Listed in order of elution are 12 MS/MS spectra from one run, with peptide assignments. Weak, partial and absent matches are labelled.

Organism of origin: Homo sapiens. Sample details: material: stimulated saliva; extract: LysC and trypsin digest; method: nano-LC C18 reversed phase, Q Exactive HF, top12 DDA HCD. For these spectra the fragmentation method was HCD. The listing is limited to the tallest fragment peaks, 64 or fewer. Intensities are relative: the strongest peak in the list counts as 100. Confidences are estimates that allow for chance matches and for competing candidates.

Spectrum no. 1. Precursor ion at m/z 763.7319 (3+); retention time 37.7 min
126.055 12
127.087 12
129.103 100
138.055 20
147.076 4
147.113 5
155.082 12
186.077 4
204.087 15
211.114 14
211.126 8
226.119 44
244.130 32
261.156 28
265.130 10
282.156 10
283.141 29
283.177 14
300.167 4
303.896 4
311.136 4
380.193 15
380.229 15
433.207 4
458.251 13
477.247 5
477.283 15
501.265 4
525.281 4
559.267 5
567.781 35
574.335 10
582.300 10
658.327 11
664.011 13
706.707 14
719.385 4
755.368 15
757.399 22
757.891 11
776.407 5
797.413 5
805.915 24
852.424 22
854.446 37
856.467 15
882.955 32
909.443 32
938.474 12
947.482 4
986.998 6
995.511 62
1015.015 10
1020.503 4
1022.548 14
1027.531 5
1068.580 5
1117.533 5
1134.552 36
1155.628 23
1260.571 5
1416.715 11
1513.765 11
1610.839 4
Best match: GNKPQGPPPPGKPQGPPPQGDNK (prob. 99%)
Theoretical neutral mass: 2288.1662 Da; Measured neutral mass: 2288.174 Da
Fragment assignments:
* 147.113 = y1
* 261.156 = y2
* 433.207 = y4
* 755.368 = y7
* 852.424 = y8
* 909.443 = y9
* 1134.552 = y11
* 567.781 = y11++
* 1416.715 = y14
* 1513.765 = y15
* 757.399 = y15++
* 1610.839 = y16
* 805.915 = y16++
* 854.446 = y17++
* 882.955 = y18++
* 995.511 = y20++
* 664.011 = y20+++
* 706.707 = y21+++
* 300.167 = b3
* 525.281 = b5
* 582.300 = b6
* 776.407 = b8
* 1027.531 = b11
* 1155.628 = b12
* 719.385 = b15++
* 1015.015 = b21++
* 129.103 = y1-H2O
* 244.130 = y2-NH3
* 1117.533 = y11-NH3
* 559.267 = y11-NH3++
* 797.413 = y16-NH3++
* 938.474 = y19-NH3++
* 986.998 = y20-NH3++
* 282.156 = b3-H2O
* 283.141 = b3-NH3
* 380.193 = b4-NH3
* 477.247 = b10-NH3++
* 127.087 = int(GP-CO)
* 155.082 = int(GP)
* 226.119 = int(PQ)
* 283.177 = int(PGK)
* 380.229 = int(PPGK)
* 477.283 = int(PPPGK)
* 574.335 = int(PPPPGK)

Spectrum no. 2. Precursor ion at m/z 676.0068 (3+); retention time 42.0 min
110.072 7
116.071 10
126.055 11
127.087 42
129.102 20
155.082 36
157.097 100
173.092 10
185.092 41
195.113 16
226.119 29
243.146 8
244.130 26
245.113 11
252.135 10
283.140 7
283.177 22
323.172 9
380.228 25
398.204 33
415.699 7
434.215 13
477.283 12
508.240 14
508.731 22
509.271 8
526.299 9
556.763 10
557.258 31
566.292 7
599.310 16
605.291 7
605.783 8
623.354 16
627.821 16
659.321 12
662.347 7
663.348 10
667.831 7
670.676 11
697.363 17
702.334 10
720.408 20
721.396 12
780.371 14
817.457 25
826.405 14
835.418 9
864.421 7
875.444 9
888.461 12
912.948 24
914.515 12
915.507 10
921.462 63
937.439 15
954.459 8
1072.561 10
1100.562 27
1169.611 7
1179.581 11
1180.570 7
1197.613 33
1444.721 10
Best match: SPPGKPQ[Deamidated]GPPQQEGNKPQGP (prob. 55%); or SPPGKPQGPPQ[Deamidated]QEGNKPQGP (prob. 40%)
The peaks do not settle the modification site.
Measured neutral mass: 2024.999 Da
Fragment assignments (top candidate):
* 116.071 = y1
* 173.092 = y2
* 398.204 = y4
* 526.299 = y5
* 697.363 = y7
* 826.405 = y8
* 954.459 = y9
* 1179.581 = y11
* 780.371 = y15++
* 921.462 = y18++
* 185.092 = b2
* 155.082 = y2-H2O
* 283.140 = y3-H2O
* 509.271 = y5-NH3
* 937.439 = y9-NH3
* 835.418 = y16-H2O++
* 864.421 = y17-NH3++
* 912.948 = y18-NH3++
* 157.097 = a2
* 252.135 = int(PPG)
* 283.177 = int(PGK)
* 323.172 = int(PPQ)
* 380.228 = int(PPGK)
* 477.283 = int(PPGKP)
* 566.292 = int(PGKPQ[Deamidated]G)

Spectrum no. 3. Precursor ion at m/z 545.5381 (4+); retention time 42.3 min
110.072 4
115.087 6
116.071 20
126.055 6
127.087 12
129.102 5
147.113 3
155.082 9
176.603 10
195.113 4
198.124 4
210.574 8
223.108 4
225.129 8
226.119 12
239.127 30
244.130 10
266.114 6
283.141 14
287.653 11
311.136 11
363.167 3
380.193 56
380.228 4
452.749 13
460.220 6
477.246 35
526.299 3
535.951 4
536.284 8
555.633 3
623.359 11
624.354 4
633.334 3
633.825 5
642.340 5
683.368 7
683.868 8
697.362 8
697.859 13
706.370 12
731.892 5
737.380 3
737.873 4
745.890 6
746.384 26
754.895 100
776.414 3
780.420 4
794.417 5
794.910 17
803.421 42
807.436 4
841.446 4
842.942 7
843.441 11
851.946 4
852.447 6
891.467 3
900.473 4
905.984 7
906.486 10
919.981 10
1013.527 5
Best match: PQGPPPPPQGGRPHRPPQGQP (prob. 99%)
Theoretical neutral mass: 2178.1195 Da; Measured neutral mass: 2178.123 Da
Fragment assignments:
* 116.071 = y1
* 244.130 = y2
* 1013.527 = y9
* 642.340 = y12++
* 706.370 = y13++
* 754.895 = y14++
* 803.421 = y15++
* 535.951 = y15+++
* 851.946 = y16++
* 900.473 = y17++
* 226.119 = b2
* 283.141 = b3
* 380.193 = b4
* 477.246 = b5
* 633.825 = y12-NH3++
* 697.859 = y13-NH3++
* 746.384 = y14-NH3++
* 794.910 = y15-NH3++
* 843.441 = y16-NH3++
* 266.114 = b3-NH3
* 363.167 = b4-NH3
* 460.220 = b5-NH3
* 198.124 = a2
* 127.087 = int(GP-CO)
* 155.082 = int(GP)
* 195.113 = int(PP)
* 110.072 = imm H
* 852.447 = y16++ isotope

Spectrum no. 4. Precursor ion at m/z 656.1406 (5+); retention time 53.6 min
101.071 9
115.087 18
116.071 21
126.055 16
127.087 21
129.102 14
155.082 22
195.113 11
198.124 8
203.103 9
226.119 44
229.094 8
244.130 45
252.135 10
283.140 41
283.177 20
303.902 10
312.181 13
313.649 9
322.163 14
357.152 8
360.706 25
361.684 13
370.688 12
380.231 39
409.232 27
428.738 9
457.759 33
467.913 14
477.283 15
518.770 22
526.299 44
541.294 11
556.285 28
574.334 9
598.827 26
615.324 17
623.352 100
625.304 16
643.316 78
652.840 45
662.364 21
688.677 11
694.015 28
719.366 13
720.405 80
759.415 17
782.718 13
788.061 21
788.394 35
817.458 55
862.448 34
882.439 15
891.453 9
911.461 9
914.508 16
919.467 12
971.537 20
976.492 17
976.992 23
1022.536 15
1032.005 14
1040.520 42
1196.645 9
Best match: SQSPRSPPGKPQGPPPQGGNQPQGPPPPPGKPQ isolated at M+1 (prob. 90%)
Theoretical neutral mass: 3274.6596 Da; Measured neutral mass: 3275.667 Da (M+1 peak)
Fragment assignments:
* 244.130 = y2
* 526.299 = y5
* 623.352 = y6
* 312.181 = y6++
* 720.405 = y7
* 360.706 = y7++
* 817.458 = y8
* 409.232 = y8++
* 914.508 = y9
* 457.759 = y9++
* 971.537 = y10
* 1196.645 = y12
* 598.827 = y12++
* 556.285 = b5
* 643.316 = b6
* 322.163 = b6++
* 370.688 = b7++
* 1022.536 = b10
* 652.840 = b13++
* 467.913 = b14+++
* 862.448 = b17++
* 919.467 = b19++
* 976.492 = b20++
* 1040.520 = b21++
* 694.015 = b21+++
* 788.061 = b24+++
* 226.119 = y2-H2O
* 625.304 = b6-H2O
* 313.649 = b6-NH3++
* 361.684 = b7-H2O++
* 615.324 = b12-H2O++
* 882.439 = b18-NH3++
* 1032.005 = b21-NH3++
* 127.087 = int(PG-CO)
* 155.082 = int(PG)
* 195.113 = int(PP)
* 229.094 = int(GGN)
* 252.135 = int(PPG)
* 283.140 = int(PQG)
* 283.177 = int(PGK)
* 357.152 = int(QGGN)
* 380.231 = int(PPGK)
* 477.283 = int(PPGKP)
* 574.334 = int(PPPPGK)
* 101.071 = imm Q
* 788.394 = b24+++ isotope
* 976.992 = b20++ isotope

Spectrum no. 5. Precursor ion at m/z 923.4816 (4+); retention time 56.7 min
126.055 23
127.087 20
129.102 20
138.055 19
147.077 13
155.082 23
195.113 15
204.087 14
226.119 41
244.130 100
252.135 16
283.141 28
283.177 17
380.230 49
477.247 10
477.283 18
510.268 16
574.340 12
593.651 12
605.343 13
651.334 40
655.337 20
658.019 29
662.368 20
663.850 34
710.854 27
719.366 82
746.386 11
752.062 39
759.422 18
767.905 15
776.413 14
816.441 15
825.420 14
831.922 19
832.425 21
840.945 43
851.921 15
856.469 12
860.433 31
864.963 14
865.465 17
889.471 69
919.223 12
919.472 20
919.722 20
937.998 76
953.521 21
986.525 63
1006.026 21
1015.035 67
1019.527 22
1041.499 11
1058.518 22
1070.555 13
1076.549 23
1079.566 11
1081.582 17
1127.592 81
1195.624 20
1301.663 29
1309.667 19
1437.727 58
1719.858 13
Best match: PPGQPKNGGQPPPGQPKGPPPPPGQPQNGGQPPPGQPK (prob. 90%)
Theoretical neutral mass: 3689.8815 Da; Measured neutral mass: 3689.897 Da
Fragment assignments:
* 1076.549 = y11
* 1301.663 = y13
* 651.334 = y13++
* 1127.592 = y23++
* 752.062 = y23+++
* 195.113 = b2
* 252.135 = b3
* 477.247 = b5
* 605.343 = b6
* 776.413 = b8
* 1309.667 = b14
* 655.337 = b14++
* 1437.727 = b15
* 719.366 = b15++
* 1006.026 = b21++
* 1195.624 = b25++
* 129.102 = y1-H2O
* 1070.555 = y22-NH3++
* 710.854 = b15-NH3++
* 919.223 = p-NH3++++
* 127.087 = int(PG-CO)
* 155.082 = int(PG)
* 226.119 = int(QP)
* 283.141 = int(PGQ)
* 283.177 = int(PKG)
* 380.230 = int(PKGP)
* 477.283 = int(PKGPP)
* 574.340 = int(PKGPPP)
* 919.472 = p-NH3++++ isotope
* 919.722 = p-NH3++++ 2nd isotope

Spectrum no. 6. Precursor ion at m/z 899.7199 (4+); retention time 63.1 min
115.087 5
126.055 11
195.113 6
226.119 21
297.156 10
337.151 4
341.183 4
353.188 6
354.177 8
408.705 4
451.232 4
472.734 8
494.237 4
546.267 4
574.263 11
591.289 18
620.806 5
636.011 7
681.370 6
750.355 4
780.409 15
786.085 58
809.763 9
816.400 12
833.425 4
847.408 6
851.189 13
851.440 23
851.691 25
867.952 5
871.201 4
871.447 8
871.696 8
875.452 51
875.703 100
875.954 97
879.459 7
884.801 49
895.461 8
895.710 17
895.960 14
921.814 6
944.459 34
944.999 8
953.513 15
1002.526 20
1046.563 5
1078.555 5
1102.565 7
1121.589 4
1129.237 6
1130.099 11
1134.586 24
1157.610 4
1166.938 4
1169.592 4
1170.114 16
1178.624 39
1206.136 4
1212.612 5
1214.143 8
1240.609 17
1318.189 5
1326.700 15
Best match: PPPAGGNPQQPQAPPAGQPQGPPRPPQGGRPSRPPQ (prob. 90%)
Theoretical neutral mass: 3594.8305 Da; Measured neutral mass: 3594.850 Da
Fragment assignments:
* 341.183 = y3
* 681.370 = y6
* 953.513 = y18++
* 636.011 = y18+++
* 1130.099 = y22++
* 1178.624 = y23++
* 786.085 = y23+++
* 1214.143 = y24++
* 809.763 = y24+++
* 1326.700 = y26++
* 884.801 = y26+++
* 1002.526 = y29+++
* 1078.555 = y32+++
* 1134.586 = y34+++
* 851.189 = y34++++
* 1166.938 = y35+++
* 875.452 = y35++++
* 195.113 = b2
* 591.289 = b7
* 816.400 = b9
* 944.459 = b10
* 1240.609 = b13
* 226.119 = y2-H2O
* 944.999 = y18-NH3++
* 1121.589 = y22-NH3++
* 1170.114 = y23-NH3++
* 1318.189 = y26-NH3++
* 574.263 = b7-NH3
* 1212.612 = a13
* 895.461 = p-NH3++++
* 297.156 = int(PQA)
* 354.177 = int(PQQ)
* 451.232 = int(PQQP)
* 494.237 = int(PPAGGN)
* 851.440 = y34++++ isotope
* 851.691 = y34++++ 2nd isotope
* 875.703 = y35++++ isotope
* 875.954 = y35++++ 2nd isotope
* 895.710 = p-NH3++++ isotope
* 895.960 = p-NH3++++ 2nd isotope

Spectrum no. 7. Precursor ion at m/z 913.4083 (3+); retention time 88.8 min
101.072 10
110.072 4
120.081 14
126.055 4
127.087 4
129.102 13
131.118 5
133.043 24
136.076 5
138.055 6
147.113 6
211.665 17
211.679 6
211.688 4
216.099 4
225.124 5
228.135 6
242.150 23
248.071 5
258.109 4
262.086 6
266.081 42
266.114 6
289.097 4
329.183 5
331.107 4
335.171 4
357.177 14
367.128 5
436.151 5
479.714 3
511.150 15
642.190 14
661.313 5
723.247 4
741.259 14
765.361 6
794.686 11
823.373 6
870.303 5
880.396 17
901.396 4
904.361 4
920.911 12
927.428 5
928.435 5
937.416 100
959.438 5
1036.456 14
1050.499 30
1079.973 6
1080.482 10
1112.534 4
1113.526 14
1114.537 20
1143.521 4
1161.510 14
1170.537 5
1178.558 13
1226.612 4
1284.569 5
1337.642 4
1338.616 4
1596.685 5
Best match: LQSSSASYGGGFGGGSC[Carbamidomethyl]QLGGGRGVSTC[Carbamidomethyl]S (prob. 90%)
Theoretical neutral mass: 2737.1820 Da; Measured neutral mass: 2737.203 Da
Fragment assignments:
* 266.081 = y2
* 367.128 = y3
* 823.373 = y8
* 880.396 = y9
* 937.416 = y10
* 1050.499 = y11
* 1178.558 = y12
* 1596.685 = y17
* 242.150 = b2
* 329.183 = b3
* 661.313 = b7
* 248.071 = y2-H2O
* 436.151 = y4-H2O
* 225.124 = b2-NH3
* 216.099 = int(QS)
* 228.135 = int(LGG)
* 262.086 = int(TC[Carbamidomethyl])
* 289.097 = int(C[Carbamidomethyl]Q)
* 101.072 = imm Q
* 120.081 = imm F
* 133.043 = imm C(cam)
* 136.076 = imm Y

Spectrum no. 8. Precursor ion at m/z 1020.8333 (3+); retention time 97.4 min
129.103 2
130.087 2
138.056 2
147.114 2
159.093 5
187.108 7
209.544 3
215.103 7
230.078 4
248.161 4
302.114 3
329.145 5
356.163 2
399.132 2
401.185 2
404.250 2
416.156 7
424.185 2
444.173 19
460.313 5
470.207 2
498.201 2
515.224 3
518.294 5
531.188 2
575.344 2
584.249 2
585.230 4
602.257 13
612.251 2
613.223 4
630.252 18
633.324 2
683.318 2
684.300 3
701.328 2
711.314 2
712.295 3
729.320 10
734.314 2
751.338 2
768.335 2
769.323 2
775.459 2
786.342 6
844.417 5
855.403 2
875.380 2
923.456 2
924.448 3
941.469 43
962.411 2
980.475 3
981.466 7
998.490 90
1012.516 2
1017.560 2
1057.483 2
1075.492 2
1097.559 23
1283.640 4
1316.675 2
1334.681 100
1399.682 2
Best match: RWPRYFENGKDVNDWVGPPNDNGVTK (prob. 90%)
Theoretical neutral mass: 3059.4638 Da; Measured neutral mass: 3059.478 Da
Fragment assignments:
* 147.114 = y1
* 248.161 = y2
* 404.250 = y4
* 518.294 = y5
* 633.324 = y6
* 844.417 = y8
* 941.469 = y9
* 998.490 = y10
* 1097.559 = y11
* 1283.640 = y12
* 1334.681 = b10
* 129.103 = y1-H2O
* 130.087 = y1-NH3
* 923.456 = y9-H2O
* 924.448 = y9-NH3
* 980.475 = y10-H2O
* 981.466 = y10-NH3
* 1316.675 = b10-H2O
* 187.108 = int(DV-CO)
* 215.103 = int(DV)
* 230.078 = int(ND)
* 302.114 = int(DW)
* 329.145 = int(DVN)
* 401.185 = int(DWV)
* 416.156 = int(NDW)
* 424.185 = int(PPND)
* 444.173 = int(DVND)
* 515.224 = int(VNDW)
* 159.093 = imm W

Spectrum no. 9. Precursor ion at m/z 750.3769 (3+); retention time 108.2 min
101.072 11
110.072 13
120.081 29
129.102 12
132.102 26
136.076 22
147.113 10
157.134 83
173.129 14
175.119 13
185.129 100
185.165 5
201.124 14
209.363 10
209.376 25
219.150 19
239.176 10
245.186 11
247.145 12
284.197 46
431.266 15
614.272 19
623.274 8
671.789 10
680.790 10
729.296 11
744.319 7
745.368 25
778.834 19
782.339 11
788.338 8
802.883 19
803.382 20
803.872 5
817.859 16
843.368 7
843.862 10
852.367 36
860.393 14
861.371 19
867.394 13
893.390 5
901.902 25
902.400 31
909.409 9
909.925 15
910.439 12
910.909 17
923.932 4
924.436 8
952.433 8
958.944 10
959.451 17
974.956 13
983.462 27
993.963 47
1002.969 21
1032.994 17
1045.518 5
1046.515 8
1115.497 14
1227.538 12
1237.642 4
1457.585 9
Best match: ALVFVDN[Deamidated]HDNQRGHGAGGASIL (prob. 98%)
Theoretical neutral mass: 2248.0985 Da; Measured neutral mass: 2248.109 Da
Fragment assignments:
* 132.102 = y1
* 245.186 = y2
* 1237.642 = y13
* 745.368 = y15++
* 860.393 = y17++
* 909.925 = y18++
* 983.462 = y19++
* 1032.994 = y20++
* 185.129 = b2
* 284.197 = b3
* 431.266 = b4
* 802.883 = b14++
* 923.932 = b18++
* 959.451 = b19++
* 1002.969 = b20++
* 974.956 = y19-NH3++
* 993.963 = b20-H2O++
* 157.134 = a2
* 173.129 = int(SI-CO)
* 201.124 = int(SI)
* 219.150 = int(VF-CO)
* 247.145 = int(VF)
* 101.072 = imm Q
* 110.072 = imm H
* 120.081 = imm F
* 803.382 = b14++ isotope
* 924.436 = b18++ isotope

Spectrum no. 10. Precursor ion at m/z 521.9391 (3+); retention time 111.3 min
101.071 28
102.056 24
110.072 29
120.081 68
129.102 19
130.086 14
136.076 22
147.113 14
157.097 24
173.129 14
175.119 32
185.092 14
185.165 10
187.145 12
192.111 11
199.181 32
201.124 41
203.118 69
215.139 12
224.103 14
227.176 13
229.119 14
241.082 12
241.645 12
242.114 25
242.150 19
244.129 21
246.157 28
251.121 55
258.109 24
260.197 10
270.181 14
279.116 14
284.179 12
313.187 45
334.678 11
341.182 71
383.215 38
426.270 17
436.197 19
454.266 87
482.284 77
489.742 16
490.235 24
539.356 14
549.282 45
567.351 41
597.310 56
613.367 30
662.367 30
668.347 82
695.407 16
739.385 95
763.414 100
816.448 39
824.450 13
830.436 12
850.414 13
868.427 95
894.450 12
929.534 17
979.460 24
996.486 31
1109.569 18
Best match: PSGVILQEAADVHAR isolated at M+1 (prob. 90%)
Theoretical neutral mass: 1561.8213 Da; Measured neutral mass: 1562.795 Da (M+1 peak)
Fragment assignments:
* 175.119 = y1
* 246.157 = y2
* 383.215 = y3
* 192.111 = y3++
* 482.284 = y4
* 241.645 = y4++
* 597.310 = y5
* 668.347 = y6
* 334.678 = y6++
* 739.385 = y7
* 868.427 = y8
* 996.486 = y9
* 1109.569 = y10
* 185.092 = b2
* 242.114 = b3
* 341.182 = b4
* 454.266 = b5
* 567.351 = b6
* 695.407 = b7
* 824.450 = b8
* 850.414 = y8-H2O
* 979.460 = y9-NH3
* 489.742 = y9-H2O++
* 490.235 = y9-NH3++
* 224.103 = b3-H2O
* 157.097 = a2
* 313.187 = a4
* 426.270 = a5
* 539.356 = a6
* 199.181 = int(IL-CO)
* 227.176 = int(IL)
* 242.150 = int(LQ)
* 244.129 = int(SGV)
* 258.109 = int(QE)
* 270.181 = int(GVI)
* 101.071 = imm Q
* 102.056 = imm E
* 110.072 = imm H

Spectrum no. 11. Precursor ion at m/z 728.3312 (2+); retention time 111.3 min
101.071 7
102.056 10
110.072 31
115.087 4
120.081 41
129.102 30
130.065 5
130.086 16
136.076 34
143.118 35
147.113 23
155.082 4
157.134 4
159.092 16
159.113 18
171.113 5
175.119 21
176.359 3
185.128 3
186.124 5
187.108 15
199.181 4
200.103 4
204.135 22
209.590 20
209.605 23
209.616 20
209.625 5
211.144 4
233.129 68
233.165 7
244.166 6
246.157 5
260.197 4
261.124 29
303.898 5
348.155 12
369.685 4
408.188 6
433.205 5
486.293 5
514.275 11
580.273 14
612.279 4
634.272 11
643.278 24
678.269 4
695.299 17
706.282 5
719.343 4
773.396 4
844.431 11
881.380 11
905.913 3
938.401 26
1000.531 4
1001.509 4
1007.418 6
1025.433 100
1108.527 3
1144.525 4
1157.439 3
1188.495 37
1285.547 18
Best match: AVPYSGWDFNDGK (prob. 99%)
Theoretical neutral mass: 1454.6466 Da; Measured neutral mass: 1454.648 Da
Fragment assignments:
* 147.113 = y1
* 204.135 = y2
* 433.205 = y4
* 580.273 = y5
* 695.299 = y6
* 348.155 = y6++
* 881.380 = y7
* 938.401 = y8
* 1025.433 = y9
* 1188.495 = y10
* 1285.547 = y11
* 643.278 = y11++
* 171.113 = b2
* 129.102 = y1-H2O
* 130.086 = y1-NH3
* 186.124 = y2-H2O
* 187.108 = y2-NH3
* 678.269 = y6-NH3
* 1007.418 = y9-H2O
* 634.272 = y11-H2O++
* 143.118 = a2
* 233.129 = int(PY-CO)
* 261.124 = int(PY)
* 706.282 = int(PYSGWD)
* 120.081 = imm F
* 136.076 = imm Y
* 159.092 = imm W

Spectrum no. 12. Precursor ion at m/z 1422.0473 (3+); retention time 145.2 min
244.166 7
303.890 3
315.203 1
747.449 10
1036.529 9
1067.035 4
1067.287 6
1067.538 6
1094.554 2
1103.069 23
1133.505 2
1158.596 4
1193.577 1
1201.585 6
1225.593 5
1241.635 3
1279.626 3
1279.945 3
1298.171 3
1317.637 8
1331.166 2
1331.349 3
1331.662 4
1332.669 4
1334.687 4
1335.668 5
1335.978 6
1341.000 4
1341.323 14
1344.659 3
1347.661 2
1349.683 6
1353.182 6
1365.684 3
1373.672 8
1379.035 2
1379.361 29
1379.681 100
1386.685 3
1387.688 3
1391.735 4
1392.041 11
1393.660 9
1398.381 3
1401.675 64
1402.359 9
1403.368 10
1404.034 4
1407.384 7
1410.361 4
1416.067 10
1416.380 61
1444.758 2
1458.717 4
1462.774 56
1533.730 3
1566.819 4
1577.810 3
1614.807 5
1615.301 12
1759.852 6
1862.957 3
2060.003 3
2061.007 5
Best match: [Gln->pyro-Glu]-QYSSNTQQGRTSIVHLFEWRWVDIALEC[Carbamidomethyl]ERYLAPK (prob. 90%)
Theoretical neutral mass: 4263.0960 Da; Measured neutral mass: 4263.120 Da
Fragment assignments:
* 244.166 = y2
* 315.203 = y3
* 747.449 = y6
* 1036.529 = y8
* 1349.683 = y11
* 1462.774 = y12
* 1577.810 = y13
* 1862.957 = y15
* 1103.069 = y17++
* 1133.505 = b10
* 1533.730 = b14
* 2060.003 = b18
* 1201.585 = b20++
* 1401.675 = b23++
* 1614.807 = b27++
* 1331.662 = y11-H2O
* 1332.669 = y11-NH3
* 1444.758 = y12-H2O
* 1094.554 = y17-NH3++
* 1158.596 = y18-H2O++
* 1335.668 = b22-NH3++
* 1416.380 = p-NH3+++
* 1615.301 = b27++ isotope
* 2061.007 = b18 isotope